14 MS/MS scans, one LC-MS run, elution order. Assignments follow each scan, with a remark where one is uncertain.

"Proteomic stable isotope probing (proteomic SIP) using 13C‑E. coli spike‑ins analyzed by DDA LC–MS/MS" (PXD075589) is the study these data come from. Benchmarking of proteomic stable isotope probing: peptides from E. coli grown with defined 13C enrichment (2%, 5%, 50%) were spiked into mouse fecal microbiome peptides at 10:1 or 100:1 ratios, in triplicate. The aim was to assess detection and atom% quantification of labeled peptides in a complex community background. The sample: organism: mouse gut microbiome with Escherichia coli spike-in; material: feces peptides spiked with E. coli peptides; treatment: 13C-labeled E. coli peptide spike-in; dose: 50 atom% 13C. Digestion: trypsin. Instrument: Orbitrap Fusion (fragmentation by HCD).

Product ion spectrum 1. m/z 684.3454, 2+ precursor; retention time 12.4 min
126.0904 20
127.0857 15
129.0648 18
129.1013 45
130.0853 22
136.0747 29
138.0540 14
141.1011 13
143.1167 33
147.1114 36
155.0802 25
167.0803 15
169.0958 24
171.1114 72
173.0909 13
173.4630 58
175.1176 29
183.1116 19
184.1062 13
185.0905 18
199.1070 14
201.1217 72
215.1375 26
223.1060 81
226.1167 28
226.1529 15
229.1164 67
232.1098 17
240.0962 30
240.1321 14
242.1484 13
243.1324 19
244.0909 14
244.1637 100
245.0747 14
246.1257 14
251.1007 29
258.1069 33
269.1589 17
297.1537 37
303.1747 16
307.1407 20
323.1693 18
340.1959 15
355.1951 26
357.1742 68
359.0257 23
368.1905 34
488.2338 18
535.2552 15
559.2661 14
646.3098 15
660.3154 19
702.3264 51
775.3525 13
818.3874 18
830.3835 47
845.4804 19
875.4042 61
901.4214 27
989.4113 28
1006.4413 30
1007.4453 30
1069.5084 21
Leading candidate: no reliable match

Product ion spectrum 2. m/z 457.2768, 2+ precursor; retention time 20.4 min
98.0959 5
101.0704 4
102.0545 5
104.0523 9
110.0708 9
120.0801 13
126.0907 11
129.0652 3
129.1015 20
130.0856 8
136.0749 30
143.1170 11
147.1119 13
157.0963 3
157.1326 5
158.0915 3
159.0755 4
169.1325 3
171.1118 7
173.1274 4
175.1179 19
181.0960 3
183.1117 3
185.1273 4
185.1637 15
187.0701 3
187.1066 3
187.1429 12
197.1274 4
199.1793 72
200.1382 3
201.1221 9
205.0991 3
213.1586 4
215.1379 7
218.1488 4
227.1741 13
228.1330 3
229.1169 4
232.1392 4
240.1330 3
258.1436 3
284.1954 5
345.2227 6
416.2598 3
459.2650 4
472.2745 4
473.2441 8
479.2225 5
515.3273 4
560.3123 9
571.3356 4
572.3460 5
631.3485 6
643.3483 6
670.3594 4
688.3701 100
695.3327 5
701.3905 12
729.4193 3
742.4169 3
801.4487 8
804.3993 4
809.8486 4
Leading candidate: unidentified

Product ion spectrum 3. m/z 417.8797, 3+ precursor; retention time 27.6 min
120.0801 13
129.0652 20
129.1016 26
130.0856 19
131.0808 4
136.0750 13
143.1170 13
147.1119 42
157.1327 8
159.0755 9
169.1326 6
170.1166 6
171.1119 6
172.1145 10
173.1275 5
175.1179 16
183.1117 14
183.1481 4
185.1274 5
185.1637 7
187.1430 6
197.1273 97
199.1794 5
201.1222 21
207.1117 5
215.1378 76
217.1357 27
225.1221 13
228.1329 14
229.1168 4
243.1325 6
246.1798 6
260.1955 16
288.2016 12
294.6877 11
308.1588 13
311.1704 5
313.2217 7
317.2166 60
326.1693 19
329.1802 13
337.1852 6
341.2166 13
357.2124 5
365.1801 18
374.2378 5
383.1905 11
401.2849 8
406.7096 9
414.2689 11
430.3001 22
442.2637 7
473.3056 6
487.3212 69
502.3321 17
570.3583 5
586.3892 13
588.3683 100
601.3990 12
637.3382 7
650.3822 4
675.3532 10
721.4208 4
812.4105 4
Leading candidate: QSTDSYPVIGGK - 80%
Peak labels: 129.1016 [y1-H2O+], 130.0856 [y1-NH3+], 131.0808 [y3++], 136.0750 [imm. Y], 147.1119 [y1+], 357.2124 [y4-NH3+], 374.2378 [y4+], 473.3056 [y5+], 570.3583 [y6+]

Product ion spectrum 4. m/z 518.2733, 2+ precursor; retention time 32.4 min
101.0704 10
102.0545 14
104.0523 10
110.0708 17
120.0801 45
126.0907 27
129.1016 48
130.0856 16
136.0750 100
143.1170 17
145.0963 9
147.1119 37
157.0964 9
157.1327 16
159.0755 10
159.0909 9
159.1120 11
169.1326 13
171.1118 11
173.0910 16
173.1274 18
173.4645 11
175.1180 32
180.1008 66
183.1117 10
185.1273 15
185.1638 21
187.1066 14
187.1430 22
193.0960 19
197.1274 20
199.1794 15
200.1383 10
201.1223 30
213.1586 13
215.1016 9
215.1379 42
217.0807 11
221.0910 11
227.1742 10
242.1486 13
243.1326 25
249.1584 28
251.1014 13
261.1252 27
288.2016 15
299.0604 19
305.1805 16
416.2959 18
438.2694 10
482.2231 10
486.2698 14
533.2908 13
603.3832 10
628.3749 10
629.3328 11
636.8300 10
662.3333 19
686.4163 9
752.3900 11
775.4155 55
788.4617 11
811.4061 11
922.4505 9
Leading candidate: LM[Oxidation]IELDGTK - 99%
Peak labels: 102.0545 [imm. E], 104.0523 [imm. M], 129.1016 [y1-H2O+], 130.0856 [y1-NH3+], 147.1119 [y1+], 197.1274 [b2-CH4SO+], 261.1252 [b2+], 305.1805 [y3+], 486.2698 [p-CH4SO++], 533.2908 [y5+], 662.3333 [y6+], 775.4155 [y7+], 922.4505 [y8+]

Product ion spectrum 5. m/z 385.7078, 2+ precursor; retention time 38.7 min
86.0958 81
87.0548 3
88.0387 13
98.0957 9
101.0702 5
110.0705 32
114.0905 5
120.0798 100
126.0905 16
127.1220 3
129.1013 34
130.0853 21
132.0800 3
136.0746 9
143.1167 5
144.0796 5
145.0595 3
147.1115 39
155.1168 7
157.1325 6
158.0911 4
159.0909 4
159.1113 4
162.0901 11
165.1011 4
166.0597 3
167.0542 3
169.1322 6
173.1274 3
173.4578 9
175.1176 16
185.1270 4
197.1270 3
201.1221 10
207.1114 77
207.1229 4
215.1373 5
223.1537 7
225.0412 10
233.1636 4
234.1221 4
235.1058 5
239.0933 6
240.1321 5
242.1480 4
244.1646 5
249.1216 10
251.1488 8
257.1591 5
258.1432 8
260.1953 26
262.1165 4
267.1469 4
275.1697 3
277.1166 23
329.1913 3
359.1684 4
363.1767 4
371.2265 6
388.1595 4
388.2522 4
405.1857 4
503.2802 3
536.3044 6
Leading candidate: no confident match

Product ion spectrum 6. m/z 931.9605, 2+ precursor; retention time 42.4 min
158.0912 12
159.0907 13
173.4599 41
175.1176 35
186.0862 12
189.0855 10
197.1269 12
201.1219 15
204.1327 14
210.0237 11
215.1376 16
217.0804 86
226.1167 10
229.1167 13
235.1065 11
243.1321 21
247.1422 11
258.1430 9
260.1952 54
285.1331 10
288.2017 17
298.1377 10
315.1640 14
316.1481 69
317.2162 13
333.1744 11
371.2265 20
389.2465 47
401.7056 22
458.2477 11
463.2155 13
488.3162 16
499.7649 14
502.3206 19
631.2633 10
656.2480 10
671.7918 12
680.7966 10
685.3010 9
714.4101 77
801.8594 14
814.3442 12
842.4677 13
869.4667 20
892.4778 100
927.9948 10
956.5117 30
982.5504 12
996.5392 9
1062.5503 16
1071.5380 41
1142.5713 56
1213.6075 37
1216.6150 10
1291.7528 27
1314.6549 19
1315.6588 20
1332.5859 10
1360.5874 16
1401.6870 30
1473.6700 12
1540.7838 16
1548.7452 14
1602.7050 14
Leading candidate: not identified

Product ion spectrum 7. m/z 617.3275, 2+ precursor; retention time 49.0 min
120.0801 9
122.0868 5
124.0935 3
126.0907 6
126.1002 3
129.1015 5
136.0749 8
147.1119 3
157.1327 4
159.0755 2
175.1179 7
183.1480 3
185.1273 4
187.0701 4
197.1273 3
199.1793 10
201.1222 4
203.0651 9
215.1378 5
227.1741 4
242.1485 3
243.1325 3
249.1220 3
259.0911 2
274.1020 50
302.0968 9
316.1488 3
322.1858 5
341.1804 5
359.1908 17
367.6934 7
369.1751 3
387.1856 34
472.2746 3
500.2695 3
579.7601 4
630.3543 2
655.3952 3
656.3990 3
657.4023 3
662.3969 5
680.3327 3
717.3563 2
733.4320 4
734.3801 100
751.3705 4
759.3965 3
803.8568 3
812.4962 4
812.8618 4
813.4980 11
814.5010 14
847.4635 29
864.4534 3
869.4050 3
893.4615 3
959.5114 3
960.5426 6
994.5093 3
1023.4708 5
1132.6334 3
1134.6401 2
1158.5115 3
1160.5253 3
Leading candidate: unidentified

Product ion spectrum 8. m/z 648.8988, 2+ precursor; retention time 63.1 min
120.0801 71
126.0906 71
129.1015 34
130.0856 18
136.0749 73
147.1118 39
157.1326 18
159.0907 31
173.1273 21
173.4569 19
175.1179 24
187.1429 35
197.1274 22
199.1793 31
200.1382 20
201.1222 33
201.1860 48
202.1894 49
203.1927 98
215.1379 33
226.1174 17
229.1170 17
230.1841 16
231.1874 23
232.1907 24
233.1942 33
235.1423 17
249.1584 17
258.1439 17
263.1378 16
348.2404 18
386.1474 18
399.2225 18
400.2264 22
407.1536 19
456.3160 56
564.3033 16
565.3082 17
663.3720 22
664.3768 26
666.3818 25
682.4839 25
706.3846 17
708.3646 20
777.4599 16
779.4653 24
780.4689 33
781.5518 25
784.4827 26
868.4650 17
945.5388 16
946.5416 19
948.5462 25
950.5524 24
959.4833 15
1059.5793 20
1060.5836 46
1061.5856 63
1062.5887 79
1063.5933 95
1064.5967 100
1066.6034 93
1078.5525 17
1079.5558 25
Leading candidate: unknown

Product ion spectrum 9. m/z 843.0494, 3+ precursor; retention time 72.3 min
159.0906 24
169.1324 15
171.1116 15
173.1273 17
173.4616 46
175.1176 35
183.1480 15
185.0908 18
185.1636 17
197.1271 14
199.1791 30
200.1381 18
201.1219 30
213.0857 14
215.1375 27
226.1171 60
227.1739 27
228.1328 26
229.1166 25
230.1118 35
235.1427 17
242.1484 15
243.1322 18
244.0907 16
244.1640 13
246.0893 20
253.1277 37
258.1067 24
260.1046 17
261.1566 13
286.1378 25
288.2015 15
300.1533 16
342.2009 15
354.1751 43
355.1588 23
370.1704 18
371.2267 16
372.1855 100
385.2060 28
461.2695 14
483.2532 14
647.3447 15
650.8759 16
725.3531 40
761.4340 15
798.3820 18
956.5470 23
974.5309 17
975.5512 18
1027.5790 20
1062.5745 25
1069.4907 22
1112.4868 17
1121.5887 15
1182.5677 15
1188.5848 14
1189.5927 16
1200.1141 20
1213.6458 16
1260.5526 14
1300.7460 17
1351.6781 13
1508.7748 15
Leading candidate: unidentified

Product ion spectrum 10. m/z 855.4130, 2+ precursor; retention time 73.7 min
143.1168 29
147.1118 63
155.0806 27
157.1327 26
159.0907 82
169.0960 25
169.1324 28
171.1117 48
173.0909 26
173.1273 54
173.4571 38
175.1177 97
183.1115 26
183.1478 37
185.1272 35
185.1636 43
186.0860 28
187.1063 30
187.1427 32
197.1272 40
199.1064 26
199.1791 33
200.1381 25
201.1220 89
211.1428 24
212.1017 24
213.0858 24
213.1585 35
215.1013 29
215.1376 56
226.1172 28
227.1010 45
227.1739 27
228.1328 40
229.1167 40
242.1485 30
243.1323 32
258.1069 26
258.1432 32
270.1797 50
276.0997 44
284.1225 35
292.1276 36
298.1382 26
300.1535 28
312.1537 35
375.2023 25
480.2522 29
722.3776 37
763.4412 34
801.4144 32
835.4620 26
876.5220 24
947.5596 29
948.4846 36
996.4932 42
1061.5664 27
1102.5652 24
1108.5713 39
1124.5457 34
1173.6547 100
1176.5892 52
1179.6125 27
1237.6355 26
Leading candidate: GAGTDEAC[Carbamidomethyl]LIEIFASR - 90%
Peak labels: 175.1177 [y1+], 186.0860 [b3+], 480.2522 [y4+], 722.3776 [y6+], 835.4620 [y7+], 1108.5713 [y9+], 1179.6125 [y10+]

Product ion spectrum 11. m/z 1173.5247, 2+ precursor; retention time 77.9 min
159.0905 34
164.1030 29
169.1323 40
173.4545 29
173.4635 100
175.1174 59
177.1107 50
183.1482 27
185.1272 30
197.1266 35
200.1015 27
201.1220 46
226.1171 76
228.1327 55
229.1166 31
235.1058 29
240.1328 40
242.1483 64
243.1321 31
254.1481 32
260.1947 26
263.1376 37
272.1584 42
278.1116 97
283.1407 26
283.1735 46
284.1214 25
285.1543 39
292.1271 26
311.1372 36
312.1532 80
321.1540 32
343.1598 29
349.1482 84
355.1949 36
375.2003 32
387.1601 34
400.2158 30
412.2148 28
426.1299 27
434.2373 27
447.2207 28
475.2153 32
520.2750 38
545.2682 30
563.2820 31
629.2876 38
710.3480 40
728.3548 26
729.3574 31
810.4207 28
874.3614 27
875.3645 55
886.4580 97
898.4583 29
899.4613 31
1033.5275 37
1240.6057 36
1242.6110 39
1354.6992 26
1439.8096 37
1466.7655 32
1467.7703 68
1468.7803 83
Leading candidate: unknown

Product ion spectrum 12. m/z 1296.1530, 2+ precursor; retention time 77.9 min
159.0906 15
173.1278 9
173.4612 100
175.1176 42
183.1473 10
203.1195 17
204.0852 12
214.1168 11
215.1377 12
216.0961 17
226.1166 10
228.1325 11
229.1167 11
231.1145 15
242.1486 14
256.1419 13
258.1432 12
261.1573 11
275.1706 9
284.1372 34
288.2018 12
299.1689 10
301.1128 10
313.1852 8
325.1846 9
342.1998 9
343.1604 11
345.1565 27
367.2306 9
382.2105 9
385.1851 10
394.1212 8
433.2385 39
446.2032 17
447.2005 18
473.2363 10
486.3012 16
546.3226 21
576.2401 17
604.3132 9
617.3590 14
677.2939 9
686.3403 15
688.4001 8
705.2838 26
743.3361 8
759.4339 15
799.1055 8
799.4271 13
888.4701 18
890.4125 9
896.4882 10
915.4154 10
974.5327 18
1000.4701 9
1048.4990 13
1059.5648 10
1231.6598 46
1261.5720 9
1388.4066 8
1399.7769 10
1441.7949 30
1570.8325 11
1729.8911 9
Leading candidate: MVNTPWYEEPIPFVEAAAIGTQK - 99%
Peak labels: 159.0906 [imm. W], 203.1195 [a2+], 214.1168 [internal AAA], 231.1145 [b2+], 242.1486 [internal AIG], 258.1432 [y2-NH3+], 275.1706 [y2+], 313.1852 [internal AAIG], 343.1604 [internal EAAA], 345.1565 [b3+], 385.1851 [internal TPW], 433.2385 [y4+], 446.2032 [b4+], 447.2005 [internal PWY], 473.2363 [internal PFVE], 546.3226 [y5+], 576.2401 [internal PWYE], 617.3590 [y6+], 688.4001 [y7+], 705.2838 [internal PWYEE], 759.4339 [y8+], 888.4701 [y9+], 1231.6598 [y12+], 1441.7949 [y14+], 1570.8325 [y15+]

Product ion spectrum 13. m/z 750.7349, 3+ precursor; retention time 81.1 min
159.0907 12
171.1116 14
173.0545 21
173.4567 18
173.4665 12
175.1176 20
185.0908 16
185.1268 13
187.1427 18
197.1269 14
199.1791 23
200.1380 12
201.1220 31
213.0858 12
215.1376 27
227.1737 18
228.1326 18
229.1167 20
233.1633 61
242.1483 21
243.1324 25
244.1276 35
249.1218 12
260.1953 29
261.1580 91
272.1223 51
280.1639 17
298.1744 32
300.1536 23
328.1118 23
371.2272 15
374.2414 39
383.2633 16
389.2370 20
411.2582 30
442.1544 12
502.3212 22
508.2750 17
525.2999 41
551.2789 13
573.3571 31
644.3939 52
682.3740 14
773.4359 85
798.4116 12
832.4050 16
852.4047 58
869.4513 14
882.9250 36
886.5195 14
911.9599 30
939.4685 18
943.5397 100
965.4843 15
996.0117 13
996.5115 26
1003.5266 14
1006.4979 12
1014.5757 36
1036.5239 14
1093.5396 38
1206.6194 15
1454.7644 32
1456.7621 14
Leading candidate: DGVPSIINPDDLAGLEAALELK - 99%
Peak labels: 173.0545 [b2+], 242.1483 [internal LAG], 244.1276 [a3+], 260.1953 [y2+], 272.1223 [b3+], 280.1639 [internal PSI-H2O], 298.1744 [internal PSI], 300.1536 [internal DLA], 328.1118 [internal PDD], 371.2272 [y3-H2O+], 389.2370 [y3+], 411.2582 [internal PSII], 442.1544 [internal NPDD], 502.3212 [y4+], 525.2999 [internal PSIIN], 551.2789 [b6-H2O+], 573.3571 [y5+], 644.3939 [y6+], 682.3740 [b7+], 773.4359 [y7+], 886.5195 [y8+], 943.5397 [y9+], 1014.5757 [y10+], 1454.7644 [y14+]

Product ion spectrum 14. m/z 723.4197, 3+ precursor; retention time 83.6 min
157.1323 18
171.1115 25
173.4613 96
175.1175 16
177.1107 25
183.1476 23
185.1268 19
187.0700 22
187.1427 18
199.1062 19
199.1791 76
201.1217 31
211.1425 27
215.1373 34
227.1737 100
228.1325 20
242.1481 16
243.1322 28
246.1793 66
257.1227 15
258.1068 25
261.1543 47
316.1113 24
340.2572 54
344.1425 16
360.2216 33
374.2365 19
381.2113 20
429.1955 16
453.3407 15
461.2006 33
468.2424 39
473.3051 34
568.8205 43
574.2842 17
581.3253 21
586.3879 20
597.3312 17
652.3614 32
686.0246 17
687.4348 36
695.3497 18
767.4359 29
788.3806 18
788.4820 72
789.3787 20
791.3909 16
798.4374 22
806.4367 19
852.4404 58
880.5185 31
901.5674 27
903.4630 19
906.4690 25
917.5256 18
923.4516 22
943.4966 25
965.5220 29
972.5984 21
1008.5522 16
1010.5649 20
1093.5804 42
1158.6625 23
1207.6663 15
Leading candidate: LLIIAEDIEGEALTTLVINK - 99%
Peak labels: 199.1791 [a2+], 227.1737 [b2+], 258.1068 [internal GEA], 261.1543 [y2+], 316.1113 [internal AED], 340.2572 [b3+], 374.2365 [y3+], 429.1955 [internal IAED], 453.3407 [b4+], 473.3051 [y4+], 586.3879 [y5+], 687.4348 [y6+], 788.4820 [y7+], 901.5674 [y8+], 972.5984 [y9+], 1010.5649 [b9+], 1158.6625 [y11+]